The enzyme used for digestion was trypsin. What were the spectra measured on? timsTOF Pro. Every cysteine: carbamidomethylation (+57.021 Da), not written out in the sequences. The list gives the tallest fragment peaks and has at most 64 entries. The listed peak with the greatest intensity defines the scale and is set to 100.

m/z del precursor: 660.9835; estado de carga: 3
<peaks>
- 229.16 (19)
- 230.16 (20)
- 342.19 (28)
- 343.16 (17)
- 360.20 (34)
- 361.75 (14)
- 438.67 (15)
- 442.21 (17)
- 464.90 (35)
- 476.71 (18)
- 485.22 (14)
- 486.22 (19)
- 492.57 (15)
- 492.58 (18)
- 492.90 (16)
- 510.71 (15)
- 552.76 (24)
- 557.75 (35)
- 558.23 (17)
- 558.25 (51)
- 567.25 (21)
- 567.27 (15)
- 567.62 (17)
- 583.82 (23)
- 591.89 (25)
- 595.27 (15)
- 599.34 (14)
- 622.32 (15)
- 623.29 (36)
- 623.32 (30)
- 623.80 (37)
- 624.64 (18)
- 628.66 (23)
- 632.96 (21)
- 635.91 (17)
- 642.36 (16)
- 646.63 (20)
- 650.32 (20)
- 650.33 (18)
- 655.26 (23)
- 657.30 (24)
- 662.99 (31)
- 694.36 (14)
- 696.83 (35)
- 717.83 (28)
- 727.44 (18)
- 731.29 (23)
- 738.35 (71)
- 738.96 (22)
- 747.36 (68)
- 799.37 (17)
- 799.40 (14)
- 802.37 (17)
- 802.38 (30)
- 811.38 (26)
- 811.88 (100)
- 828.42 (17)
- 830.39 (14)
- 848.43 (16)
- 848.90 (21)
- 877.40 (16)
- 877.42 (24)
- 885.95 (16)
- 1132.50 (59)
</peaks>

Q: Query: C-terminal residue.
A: Leucine or isoleucine (L/I)

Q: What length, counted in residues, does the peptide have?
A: 17 amino acid residues.

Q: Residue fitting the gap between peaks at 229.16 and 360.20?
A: A gap of 131.04 fits methionine (M), residue mass 131.04.

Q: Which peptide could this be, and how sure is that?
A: RTHN[Deamidated]GESVSYLFTQMPL 90%

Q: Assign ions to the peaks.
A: [(229.16, "y2"), (230.16, "a2"), (360.20, "y3"), (476.71, "b9-NH3^2"), (485.22, "b9^2"), (557.75, "b10-H2O^2"), (567.27, "b5"), (623.29, "b11^2"), (696.83, "b12^2"), (738.35, "b13-H2O^2"), (747.36, "b13^2"), (802.38, "b14-H2O^2"), (811.38, "b14^2"), (1132.50, "b10")]

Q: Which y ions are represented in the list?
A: y2 and y3.